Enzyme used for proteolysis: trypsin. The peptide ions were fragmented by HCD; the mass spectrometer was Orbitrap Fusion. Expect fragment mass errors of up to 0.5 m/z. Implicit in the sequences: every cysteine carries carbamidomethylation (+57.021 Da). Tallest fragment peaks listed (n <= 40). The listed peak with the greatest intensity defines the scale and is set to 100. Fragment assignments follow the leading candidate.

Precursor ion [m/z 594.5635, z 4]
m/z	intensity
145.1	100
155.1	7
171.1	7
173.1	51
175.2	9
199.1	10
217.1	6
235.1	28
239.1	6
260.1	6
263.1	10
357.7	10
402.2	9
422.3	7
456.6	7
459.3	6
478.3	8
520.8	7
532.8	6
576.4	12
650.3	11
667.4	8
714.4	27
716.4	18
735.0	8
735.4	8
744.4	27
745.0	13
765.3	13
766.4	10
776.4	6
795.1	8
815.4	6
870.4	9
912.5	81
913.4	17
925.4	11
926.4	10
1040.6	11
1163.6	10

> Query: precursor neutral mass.
2374.225 Da, calculated as (m/z − 1.00728) × 4.

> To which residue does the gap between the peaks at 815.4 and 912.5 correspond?
Here the gap is 97.1, a match for proline (P) with its residue mass of 97.1.

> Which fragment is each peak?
[(145.1, "a2"), (155.1, "b2-H2O"), (173.1, "b2"), (175.2, "y1"), (260.1, "b3"), (357.7, "y6²⁺"), (402.2, "y3"), (456.6, "y8²⁺"), (459.3, "a6"), (520.8, "y9²⁺"), (650.3, "b7"), (667.4, "y12²⁺"), (714.4, "y6"), (735.4, "y21³⁺ or y14-H2O²⁺"), (744.4, "y14²⁺"), (795.1, "y15²⁺"), (815.4, "y7"), (870.4, "b9-H2O"), (912.5, "y8"), (913.4, "y8+i"), (1040.6, "y9")]

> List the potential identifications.
TASGIGYHTPGPPVKPTPTNLNR
Est. probability: 99%